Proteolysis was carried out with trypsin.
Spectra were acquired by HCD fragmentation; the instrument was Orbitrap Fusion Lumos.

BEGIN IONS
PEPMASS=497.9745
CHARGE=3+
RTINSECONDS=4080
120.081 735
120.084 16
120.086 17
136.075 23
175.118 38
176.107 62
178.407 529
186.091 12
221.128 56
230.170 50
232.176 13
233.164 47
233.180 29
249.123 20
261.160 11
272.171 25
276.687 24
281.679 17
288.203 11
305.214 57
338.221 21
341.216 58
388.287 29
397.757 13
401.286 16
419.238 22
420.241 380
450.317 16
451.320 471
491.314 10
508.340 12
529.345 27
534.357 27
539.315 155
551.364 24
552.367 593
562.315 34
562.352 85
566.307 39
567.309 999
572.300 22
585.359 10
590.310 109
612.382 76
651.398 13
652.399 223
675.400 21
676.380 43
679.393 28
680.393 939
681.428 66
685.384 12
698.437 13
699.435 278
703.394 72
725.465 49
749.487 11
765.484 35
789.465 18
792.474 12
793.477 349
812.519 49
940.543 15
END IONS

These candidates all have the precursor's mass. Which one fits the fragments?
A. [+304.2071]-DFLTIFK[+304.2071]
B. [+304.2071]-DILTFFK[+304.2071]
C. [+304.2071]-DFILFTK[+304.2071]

The answer is C. Matching b and y ions: 5 for A, 2 for B and 10 for C.

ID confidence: confident
Identified fragments: 120.081 = immonium F, 221.128 = internal FT-CO, 233.164 = internal FI-CO, 249.123 = internal FT, 261.160 = internal FI, 276.687 = y2++, 305.214 = whole tag, 341.216 = y3-H2O++, 397.757 = y4-H2O++, 420.241 = b1+, 451.320 = y1+, 534.357 = y2-H2O+, 539.315 = a2+, 552.367 = y2+, 567.309 = b2+, 652.399 = a3+, 680.393 = b3+, 681.428 = y3-H2O+, 699.435 = y3+, 765.484 = a4+, 793.477 = b4+, 812.519 = y4+, 940.543 = b5+